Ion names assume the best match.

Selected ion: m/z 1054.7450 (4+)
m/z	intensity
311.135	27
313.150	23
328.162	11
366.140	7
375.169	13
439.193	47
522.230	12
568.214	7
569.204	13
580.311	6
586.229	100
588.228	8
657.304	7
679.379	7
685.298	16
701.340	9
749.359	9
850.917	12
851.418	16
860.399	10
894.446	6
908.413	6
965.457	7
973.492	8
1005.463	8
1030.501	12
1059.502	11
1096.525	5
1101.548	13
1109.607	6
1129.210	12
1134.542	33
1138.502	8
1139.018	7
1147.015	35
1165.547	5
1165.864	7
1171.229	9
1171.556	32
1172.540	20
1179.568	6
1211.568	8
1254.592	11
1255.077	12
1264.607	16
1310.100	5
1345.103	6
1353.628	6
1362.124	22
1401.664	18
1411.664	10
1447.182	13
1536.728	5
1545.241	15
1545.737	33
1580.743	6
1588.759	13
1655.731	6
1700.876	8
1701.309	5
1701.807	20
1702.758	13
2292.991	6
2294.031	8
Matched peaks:
  311.135 b3-NH3
  313.150 internal PQS
  328.162 b3
  439.193 b4-NH3
  580.311 internal PQSPVA
  701.340 y10++
  850.917 y13++
  851.418 y13++ isotope
  860.399 y6
  908.413 y14++
  973.492 y7
  1030.501 y26+++
  1059.502 y27+++
  1101.548 y8
  1134.542 y29+++
  1138.502 y18-NH3++
  1147.015 y18++
  1254.592 y20++
  1264.607 y9
  1310.100 y21-NH3++
  1353.628 y22-NH3++
  1362.124 y22++
  1401.664 y10
  1411.664 y23++
  1447.182 y24++
  1536.728 y26-NH3++
  1545.241 y26++
  1545.737 y26++ isotope
  1588.759 y27++
  1701.309 y29++
  1701.807 y29++ isotope
  2292.991 y18
Candidate: QAQQMVQ[+0.9840]PQSPVAVSQSKPGC[+57.0215]YDNGKHYQINQQWER - 0.30 / QAQQMVQPQ[+0.9840]SPVAVSQSKPGC[+57.0215]YDNGKHYQINQQWER - 0.25 / QAQQMVQPQSPVAVSQSKPGC[+57.0215]YDNGKHYQINQQWER via the M+1 peak - 0.15 / Q[+0.9840]AQQMVQPQSPVAVSQSKPGC[+57.0215]YDNGKHYQINQQWER - 0.10

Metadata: Organism of origin: Homo sapiens. Sample details: strain: primary adipose-derived stem cells; medium: StemPro E8 serum- and albumin-free medium; time: 24 h preconditioning; method: nanoUPLC C18 reversed phase, Q Exactive Plus, positive mode, label-free. Protease used: trypsin. These are HCD spectra.